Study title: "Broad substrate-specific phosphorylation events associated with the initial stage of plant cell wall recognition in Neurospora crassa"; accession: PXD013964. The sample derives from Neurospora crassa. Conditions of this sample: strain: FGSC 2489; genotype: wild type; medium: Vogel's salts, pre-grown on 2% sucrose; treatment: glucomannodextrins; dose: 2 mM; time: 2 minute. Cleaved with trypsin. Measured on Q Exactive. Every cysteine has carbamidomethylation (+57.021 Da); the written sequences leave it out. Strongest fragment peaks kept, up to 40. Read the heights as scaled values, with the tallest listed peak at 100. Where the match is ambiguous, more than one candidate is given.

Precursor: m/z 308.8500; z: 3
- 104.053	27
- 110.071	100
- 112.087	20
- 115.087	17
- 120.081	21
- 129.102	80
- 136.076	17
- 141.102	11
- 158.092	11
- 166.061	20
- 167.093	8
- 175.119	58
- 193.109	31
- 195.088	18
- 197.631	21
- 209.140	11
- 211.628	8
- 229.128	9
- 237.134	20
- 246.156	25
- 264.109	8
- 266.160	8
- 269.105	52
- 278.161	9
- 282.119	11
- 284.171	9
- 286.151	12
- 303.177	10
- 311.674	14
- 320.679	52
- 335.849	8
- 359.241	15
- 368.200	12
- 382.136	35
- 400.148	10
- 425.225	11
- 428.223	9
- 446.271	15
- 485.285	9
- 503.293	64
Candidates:
1. GKVHGSLAR [99%]
Modifications: none
Formula: C39H69N15O11
Precursor mass error: -2.1 ppm
Cleavages seen: 6 of 8
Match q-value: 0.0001
Observed mass: 923.528 Da
Order not shown by the fragments: G1-V3
Labelled peaks:
immonium H: 110.071
immonium R-NH3: 112.087
y1-NH3: 158.092
internal HG-CO: 167.093
y1: 175.119
internal HG: 195.088
internal VH-CO: 209.140
b4(2+): 211.628
y2-NH3: 229.128
internal VH: 237.134
y2: 246.156
internal HGS-H2O: 264.109
internal HGS: 282.119
precursor-NH3(3+): 303.177
y6-H2O(2+): 311.674
y6(2+): 320.679
y3: 359.241
y4: 446.271
y5-H2O: 485.285
y5: 503.293